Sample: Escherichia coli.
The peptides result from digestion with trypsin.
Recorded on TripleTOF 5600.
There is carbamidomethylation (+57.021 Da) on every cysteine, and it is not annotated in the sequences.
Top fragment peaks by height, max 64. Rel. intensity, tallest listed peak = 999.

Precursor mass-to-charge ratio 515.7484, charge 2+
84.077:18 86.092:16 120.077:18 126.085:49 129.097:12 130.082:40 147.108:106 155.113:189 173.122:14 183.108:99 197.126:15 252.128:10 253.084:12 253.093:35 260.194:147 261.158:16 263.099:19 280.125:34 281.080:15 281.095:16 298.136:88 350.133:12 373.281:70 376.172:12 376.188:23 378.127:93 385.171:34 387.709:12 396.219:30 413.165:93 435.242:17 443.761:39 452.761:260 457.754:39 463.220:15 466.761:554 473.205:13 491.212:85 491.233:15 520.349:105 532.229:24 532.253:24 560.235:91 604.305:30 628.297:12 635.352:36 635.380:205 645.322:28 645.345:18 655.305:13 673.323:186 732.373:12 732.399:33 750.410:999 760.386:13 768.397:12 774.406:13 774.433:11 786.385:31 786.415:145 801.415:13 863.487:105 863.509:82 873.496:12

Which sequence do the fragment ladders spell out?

The precursor ion at m/z 515.7484 carries charge 2+, so its neutral mass is 1029.482 Da.

The y series is read from the C-terminus and starts from water plus a proton (19.018):
y2 260.194: +241.176 = a gap consistent with K + L/I
y3 373.281: +113.087 = L/I
y4 520.349: +147.068 = F
y5 635.380: +115.031 = D
y6 750.410: +115.030 = D
y7 863.487: +113.077 = L/I
MH+ minus the last y ion: 167.00 = S(+79.97)

Sequence with mass gaps: S(+79.97)LDDFL<241.176>. Read L as L or I.

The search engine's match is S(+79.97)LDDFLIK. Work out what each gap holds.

IK accounts for the 241.176 gap (calc. 241.179).
Calculated mass 1029.478 Da; observed 1029.482 Da.

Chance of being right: 99%
Identified fragments: a2 at 253.093, y2 at 260.194, internal FL at 261.158, b2 at 281.095, b3-H3PO4 at 298.136, y3 at 373.281, internal DFL at 376.188, internal DDF at 378.127, b4-H3PO4 at 413.165, parent-H3PO4²⁺ at 466.761, internal LDDF at 491.212, y4 at 520.349, b5-H3PO4 at 560.235, y5 at 635.380, b6-H3PO4 at 673.323, y6-H2O at 732.399, y6 at 750.410, b7-H3PO4 at 786.415, y7 at 863.487